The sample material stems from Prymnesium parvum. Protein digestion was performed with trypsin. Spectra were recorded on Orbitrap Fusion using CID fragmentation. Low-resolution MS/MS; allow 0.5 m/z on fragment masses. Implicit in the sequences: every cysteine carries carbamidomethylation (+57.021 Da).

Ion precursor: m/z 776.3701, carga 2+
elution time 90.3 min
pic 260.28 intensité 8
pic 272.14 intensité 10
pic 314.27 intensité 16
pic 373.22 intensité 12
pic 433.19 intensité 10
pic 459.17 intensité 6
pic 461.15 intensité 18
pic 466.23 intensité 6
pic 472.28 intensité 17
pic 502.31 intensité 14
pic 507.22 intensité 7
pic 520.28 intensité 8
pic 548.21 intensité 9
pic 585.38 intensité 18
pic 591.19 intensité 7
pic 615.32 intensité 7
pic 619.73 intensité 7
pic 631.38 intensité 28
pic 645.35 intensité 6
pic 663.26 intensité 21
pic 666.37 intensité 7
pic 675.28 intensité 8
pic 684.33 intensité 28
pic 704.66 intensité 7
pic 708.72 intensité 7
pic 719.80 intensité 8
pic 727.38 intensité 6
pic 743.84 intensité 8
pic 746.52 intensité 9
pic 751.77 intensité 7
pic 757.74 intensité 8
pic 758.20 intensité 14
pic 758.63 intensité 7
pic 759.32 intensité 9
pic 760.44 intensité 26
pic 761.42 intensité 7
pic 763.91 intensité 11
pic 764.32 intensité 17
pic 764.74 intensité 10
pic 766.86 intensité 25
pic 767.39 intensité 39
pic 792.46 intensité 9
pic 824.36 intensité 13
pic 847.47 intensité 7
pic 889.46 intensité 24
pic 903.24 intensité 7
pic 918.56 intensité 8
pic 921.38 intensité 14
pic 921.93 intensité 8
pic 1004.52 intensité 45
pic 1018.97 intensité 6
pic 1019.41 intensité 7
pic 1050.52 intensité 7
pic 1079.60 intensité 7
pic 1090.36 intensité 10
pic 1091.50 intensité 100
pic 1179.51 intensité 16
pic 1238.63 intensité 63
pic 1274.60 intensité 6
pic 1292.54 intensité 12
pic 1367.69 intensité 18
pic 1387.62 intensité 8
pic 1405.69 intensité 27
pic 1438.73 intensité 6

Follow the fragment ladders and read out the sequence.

The precursor has m/z 776.3701 and charge 2+, which gives a neutral mass of 1550.726 Da.

We read the y series from the C-terminus, starting from water plus a proton (19.018):
y2 260.28: +241.26 = a gap that could be K/Q + L/I
y3 373.22: +112.94 = L/I
y4 502.31: +129.09 = E
y5 631.38: +129.07 = E
y6 760.44: +129.06 = E
y7 889.46: +129.02 = E
y8 1004.52: +115.06 = D
y9 1091.50: +86.98 = S
y10 1238.63: +147.13 = F
y11 1367.69: +129.06 = E
y12 1438.73: +71.04 = A
MH+ - last y ion: 113.00 = L/I

b ions: N-terminus first, starting mass one proton (1.007):
b? 314.27: +313.26 = a gap, left open
b? 461.15: +146.88 = F
b? 548.21: +87.06 = S
b? 663.26: +115.05 = D
b? 792.46: +129.20 = E
b? 921.38: +128.92 = E
b? 1050.52: +129.14 = E
b? 1179.51: +128.99 = E
b? 1292.54: +113.03 = L/I
b? 1405.69: +113.15 = L/I
From: last b ion; to: whole peptide (MH+ - H2O); difference: 128.03 = K/Q

Answer: the peptide is LAEFSDEEEELLK, with calculated mass 1550.735 Da. The ladders do not distinguish L from I or K from Q.

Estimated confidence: near certain
Explained peaks:
260.28 y2+
314.27 b3+
373.22 y3+
433.19 a4+
461.15 b4+
502.31 y4+
520.28 a5+
548.21 b5+
619.73 y10++
631.38 y5+
645.35 b6-H2O+
663.26 b6+
675.28 y11-H2O++
684.33 y11++
719.80 y12++
760.44 y6+
761.42 y6+ iso1
764.32 a7+
767.39 precursor-H2O++
792.46 b7+
889.46 y7+
903.24 b8-H2O+
921.38 b8+
1004.52 y8+
1050.52 b9+
1091.50 y9+
1179.51 b10+
1238.63 y10+
1274.60 b11-H2O+
1292.54 b11+
1367.69 y11+
1387.62 b12-H2O+
1405.69 b12+
1438.73 y12+